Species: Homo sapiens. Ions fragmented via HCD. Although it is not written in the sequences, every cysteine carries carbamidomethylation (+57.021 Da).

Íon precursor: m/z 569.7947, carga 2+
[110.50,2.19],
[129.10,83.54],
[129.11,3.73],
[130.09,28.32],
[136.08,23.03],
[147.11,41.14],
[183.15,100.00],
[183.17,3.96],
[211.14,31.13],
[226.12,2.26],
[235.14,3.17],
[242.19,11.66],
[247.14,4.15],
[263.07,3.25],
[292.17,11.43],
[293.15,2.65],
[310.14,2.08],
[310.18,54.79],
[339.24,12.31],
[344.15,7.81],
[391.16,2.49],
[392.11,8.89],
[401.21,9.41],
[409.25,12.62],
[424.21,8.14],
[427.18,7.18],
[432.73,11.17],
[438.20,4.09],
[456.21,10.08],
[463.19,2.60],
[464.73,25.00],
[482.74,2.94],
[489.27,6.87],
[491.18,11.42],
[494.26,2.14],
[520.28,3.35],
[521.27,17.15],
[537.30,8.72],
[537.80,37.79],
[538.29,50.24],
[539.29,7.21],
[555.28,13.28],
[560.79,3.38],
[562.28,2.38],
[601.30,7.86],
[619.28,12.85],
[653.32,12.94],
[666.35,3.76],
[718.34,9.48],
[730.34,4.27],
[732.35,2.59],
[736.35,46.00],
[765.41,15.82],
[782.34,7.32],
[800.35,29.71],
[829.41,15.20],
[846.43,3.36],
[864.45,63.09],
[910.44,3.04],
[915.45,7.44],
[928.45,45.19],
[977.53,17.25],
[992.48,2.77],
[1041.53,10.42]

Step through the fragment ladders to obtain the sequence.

A neutral mass of 1137.575 Da follows from the precursor at m/z 569.7947 with charge 2+.

Reading from the C-terminal end, the y series starts at water plus a proton (19.018):
y1 147.11: +128.09 = K
y2 310.18: +163.07 = Y
y3 409.25: +99.07 = V
y4 538.29: +129.04 = E
y5 653.32: +115.03 = D
y6 800.35: +147.03 = M(+15.99)
y7 928.45: +128.10 = K
y8 1041.53: +113.08 = L/I
From the final y ion to the full peptide (MH+): 97.05 = P

b ladder, read from the N-terminal end, beginning with a proton (1.007):
b2 211.14: +210.13 = possibly L/I + P (order not shown)
b3 339.24: +128.10 = K
b5 601.30: +262.06 = possibly D + M(+15.99) (order not shown)
b6 730.34: +129.04 = E
b7 829.41: +99.07 = V
b8 992.48: +163.07 = Y
Delta (MH+ - H2O - last b): 128.09 = K

The matching sequence is PLKM[Oxidation]DEVYK, which has a calculated mass of 1137.574 Da. Note that the steps do not separate L from I.

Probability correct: 99%
Assigned peaks: y1 at 147.11, y2 at 310.18, y3 at 409.25, y4 at 538.29, y5 at 653.32, y6 at 800.35, y7 at 928.45, y7²⁺ at 464.73, y8 at 1041.53, y8²⁺ at 521.27, b2 at 211.14, b3 at 339.24, b5 at 601.30, b6 at 730.34, b7 at 829.41, b8 at 992.48, y1-H2O at 129.10, y1-NH3 at 130.09, y2-H2O at 292.17, y2-NH3 at 293.15, y4-H2O at 520.28, y6-CH4SO at 736.35, y6-H2O at 782.34, y7-CH4SO at 864.45, y7-H2O at 910.44, y7-CH4SO²⁺ at 432.73, y7-NH3²⁺ at 456.21, y8-CH4SO at 977.53, y8-CH4SO²⁺ at 489.27, b5-CH4SO at 537.30, b6-CH4SO at 666.35, b7-CH4SO at 765.41, a2 at 183.15, prec-CH4SO²⁺ at 537.80, prec-H2O²⁺ at 560.79, internal-LK at 242.19, internal-M[Oxidation]D at 263.07, internal-DEV at 344.15, internal-KM[Oxidation]D at 391.16, internal-M[Oxidation]DE at 392.11, internal-M[Oxidation]DEV at 491.18, Imm-Y at 136.08